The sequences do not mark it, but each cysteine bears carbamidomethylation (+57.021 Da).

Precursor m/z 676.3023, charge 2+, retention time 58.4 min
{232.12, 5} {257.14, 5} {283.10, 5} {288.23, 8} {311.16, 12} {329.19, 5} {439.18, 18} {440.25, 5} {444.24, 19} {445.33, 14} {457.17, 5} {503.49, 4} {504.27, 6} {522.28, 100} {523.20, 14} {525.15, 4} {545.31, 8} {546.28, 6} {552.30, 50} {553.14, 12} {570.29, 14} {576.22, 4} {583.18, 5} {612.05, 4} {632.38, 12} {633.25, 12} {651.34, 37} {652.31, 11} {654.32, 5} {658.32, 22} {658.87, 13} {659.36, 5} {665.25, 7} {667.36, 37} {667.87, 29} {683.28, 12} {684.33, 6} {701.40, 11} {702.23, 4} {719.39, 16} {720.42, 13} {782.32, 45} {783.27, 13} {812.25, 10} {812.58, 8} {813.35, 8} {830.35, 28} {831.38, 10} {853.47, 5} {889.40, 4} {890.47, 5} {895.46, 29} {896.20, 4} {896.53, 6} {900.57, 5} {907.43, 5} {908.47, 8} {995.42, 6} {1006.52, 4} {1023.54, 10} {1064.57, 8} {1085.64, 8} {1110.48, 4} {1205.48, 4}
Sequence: EAGAQLMEPM[Oxidation]MK (tentative); EAGAQLMEPMM[Oxidation]K (tentative)
The doubt is over which residue is modified.
Observed mass: 1350.590 Da
Annotation (top candidate):
522.28	y4
651.34	y5
782.32	y6
895.46	y7
1023.54	y8
576.22	y10++
612.05	y11++
329.19	b4
457.17	b5
570.29	b6
701.40	b7
830.35	b8
1205.48	b11
504.27	y4-H2O
1006.52	y8-NH3
311.16	b4-H2O
439.18	b5-H2O
552.30	b6-H2O
683.28	b7-H2O
667.36	precursor-H2O++
523.20	y4 13C
553.14	b6-H2O 13C
652.31	y5 13C
702.23	b7 13C
783.27	y6 13C
831.38	b8 13C

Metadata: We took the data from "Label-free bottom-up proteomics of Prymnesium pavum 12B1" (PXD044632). The sample comes from Prymnesium parvum. The sample: strain: 12B1; material: lyophilized cell pellet; extract: tryptic peptides (urea/SDS lysate). The proteins underwent trypsin digestion. Fragmentation by CID; spectra measured on Orbitrap Fusion. The fragment scans are low resolution (about ±0.5 m/z).